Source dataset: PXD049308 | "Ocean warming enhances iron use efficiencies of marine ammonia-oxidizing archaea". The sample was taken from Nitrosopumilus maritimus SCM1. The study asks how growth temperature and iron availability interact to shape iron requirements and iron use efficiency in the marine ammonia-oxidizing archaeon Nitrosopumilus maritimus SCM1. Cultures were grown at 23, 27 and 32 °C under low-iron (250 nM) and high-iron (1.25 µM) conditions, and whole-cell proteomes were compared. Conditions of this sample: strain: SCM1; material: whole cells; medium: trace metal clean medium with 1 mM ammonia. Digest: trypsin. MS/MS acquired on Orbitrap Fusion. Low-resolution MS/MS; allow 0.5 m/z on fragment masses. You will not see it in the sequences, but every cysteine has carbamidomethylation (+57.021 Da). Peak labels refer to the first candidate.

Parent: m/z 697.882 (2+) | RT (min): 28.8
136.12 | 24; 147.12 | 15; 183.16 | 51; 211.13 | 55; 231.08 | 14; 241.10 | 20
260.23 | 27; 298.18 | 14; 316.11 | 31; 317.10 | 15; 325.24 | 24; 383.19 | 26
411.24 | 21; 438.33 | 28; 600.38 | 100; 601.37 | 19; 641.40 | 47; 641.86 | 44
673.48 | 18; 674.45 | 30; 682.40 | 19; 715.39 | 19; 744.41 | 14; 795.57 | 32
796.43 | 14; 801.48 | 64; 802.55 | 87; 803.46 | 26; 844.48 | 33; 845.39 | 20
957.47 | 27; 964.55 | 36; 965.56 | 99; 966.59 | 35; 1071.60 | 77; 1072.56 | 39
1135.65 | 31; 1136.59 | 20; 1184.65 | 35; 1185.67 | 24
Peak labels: y1 +K 147.12 | y2 +I 260.23 | y5 +PNE 600.38 | y6 +D 715.39 | y7 +E 844.48 | y8 +L 957.47 | y9 +N 1071.60 | y10 +I 1184.65 | y11^2 +P 641.40 | b2 +LP 211.13 | b4 +IN 438.33 | b7 +LED 795.57 | b10 +PNE 1135.65 | a2 183.16 | y5 isotope 601.37 | b7 isotope 796.43 | y7 isotope 845.39 | y9 isotope 1072.56 | b10 isotope 1136.59 | y10 isotope 1185.67
Possible peptides:
- LPINLEDPNEIK (prob. 99%)
Modified residues: none
Calculated monoisotopic mass: 1393.7453 Da
Explained intensity: 52%
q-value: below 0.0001
From protein: 4Fe-4S ferredoxin iron-sulfur binding domain protein (Nmar_0443, A9A5E0)
Protein's organism: Nitrosopumilus maritimus
Order not fixed by the main ion series: P8-E10